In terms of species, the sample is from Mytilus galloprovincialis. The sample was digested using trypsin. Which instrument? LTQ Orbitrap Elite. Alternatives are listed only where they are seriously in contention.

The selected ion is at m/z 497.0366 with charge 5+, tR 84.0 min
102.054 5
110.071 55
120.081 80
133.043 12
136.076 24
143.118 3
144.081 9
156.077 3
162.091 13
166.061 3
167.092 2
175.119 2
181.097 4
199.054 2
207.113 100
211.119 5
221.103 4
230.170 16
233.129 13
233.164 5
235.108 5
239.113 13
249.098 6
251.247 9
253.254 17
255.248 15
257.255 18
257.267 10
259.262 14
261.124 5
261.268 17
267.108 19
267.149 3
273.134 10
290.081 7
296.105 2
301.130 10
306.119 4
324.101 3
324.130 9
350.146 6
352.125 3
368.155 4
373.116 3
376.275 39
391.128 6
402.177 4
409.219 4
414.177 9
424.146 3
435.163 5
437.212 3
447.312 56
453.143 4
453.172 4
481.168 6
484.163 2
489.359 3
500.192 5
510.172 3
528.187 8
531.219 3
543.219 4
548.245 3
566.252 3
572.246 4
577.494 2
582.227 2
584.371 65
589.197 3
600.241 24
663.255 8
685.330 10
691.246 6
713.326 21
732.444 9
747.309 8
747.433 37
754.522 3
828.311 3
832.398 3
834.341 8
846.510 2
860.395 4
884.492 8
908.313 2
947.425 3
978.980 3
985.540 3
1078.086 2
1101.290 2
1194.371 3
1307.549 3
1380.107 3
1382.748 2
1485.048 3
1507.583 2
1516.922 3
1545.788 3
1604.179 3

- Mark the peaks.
  y(1) 376.275
y(2) 447.312
y(3) 584.371
y(4) 747.433
y(5) 884.492
y(6) 985.540
b(2) 235.108
b(7) 834.341
b(8) 947.425
a(2) 207.113
int. TH-CO 211.119
int. TH-H2O 221.103
int. PY-CO 233.129
int. TH 239.113
int. EH-H2O 249.098
int. PY 261.124
int. EH 267.108
int. HY-CO 273.134
int. C[Carbamidomethyl]E 290.081
int. YC[Carbamidomethyl]-CO 296.105
int. HY 301.130
int. HEG-H2O 306.119
int. YC[Carbamidomethyl] 324.101
int. HEG 324.130
int. ETH-H2O 350.146
int. ETH 368.155
int. C[Carbamidomethyl]ET-H2O 373.116
int. C[Carbamidomethyl]ET 391.128
int. THY 402.177
int. FEH 414.177
int. HEGL 437.212
int. YC[Carbamidomethyl]E 453.143
int. EHEG 453.172
int. C[Carbamidomethyl]ETH 528.187
int. ETHY 531.219
int. FEHE 543.219
immonium E 102.054
immonium H 110.071
immonium F 120.081
immonium C(cam) 133.043
immonium Y 136.076
cleaved tag 230.170

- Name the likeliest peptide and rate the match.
  SFFEHEGLPYC[Carbamidomethyl]ETHYHAK[TMT6plex] (high)

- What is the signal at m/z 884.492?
  m/z 884.492 = y(5); the last 5 residues (HYHAK), charge 1+.

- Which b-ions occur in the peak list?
  b2, b7 and b8.

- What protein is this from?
  LIM zinc-binding domain-containing protein (MGAL_10B092248A, A0A8B6FBW2), residues 476 to 493.

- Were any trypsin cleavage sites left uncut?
  No missed sites.